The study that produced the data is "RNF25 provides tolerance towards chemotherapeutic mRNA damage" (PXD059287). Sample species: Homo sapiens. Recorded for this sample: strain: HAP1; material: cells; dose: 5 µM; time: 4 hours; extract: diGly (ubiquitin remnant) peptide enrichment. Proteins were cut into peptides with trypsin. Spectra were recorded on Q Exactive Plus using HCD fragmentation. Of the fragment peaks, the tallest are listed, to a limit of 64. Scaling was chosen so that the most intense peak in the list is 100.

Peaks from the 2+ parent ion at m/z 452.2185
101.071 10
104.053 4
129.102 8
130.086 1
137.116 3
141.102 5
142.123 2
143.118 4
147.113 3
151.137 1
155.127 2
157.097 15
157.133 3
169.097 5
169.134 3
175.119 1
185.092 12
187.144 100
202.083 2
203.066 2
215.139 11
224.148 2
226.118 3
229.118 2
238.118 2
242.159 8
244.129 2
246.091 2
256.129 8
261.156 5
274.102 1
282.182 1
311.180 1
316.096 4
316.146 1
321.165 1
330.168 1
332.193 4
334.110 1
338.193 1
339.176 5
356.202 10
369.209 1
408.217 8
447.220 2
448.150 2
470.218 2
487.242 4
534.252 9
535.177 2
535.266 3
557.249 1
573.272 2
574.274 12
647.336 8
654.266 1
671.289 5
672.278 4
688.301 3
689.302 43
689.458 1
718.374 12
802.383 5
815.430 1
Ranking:
1. TLDSMNSK[Label:13C(6)15N(2)], 99%
Share of listed intensity explained: 61%
Bonds covered: 7 of 7
Precursor neutral mass: 902.422 Da
Stretches of unproven order: none
Fragment ions: 155.13 -> y1, 242.16 -> y2, 356.20 -> y3, 487.24 -> y4, 574.27 -> y5, 689.30 -> y6, 802.38 -> y7, 215.14 -> b2, 330.17 -> b3, 137.12 -> y1-18, 224.15 -> y2-18, 338.19 -> y3-18, 339.18 -> y3-17, 470.22 -> y4-17, 557.25 -> y5-17, 671.29 -> y6-18, 672.28 -> y6-17, 187.14 -> a2, 202.08 -> int NS, 203.07 -> int DS, 229.12 -> int LD, 246.09 -> int MN, 316.10 -> int DSM-18, 334.11 -> int DSM, 448.15 -> int DSMN, 104.05 -> M immonium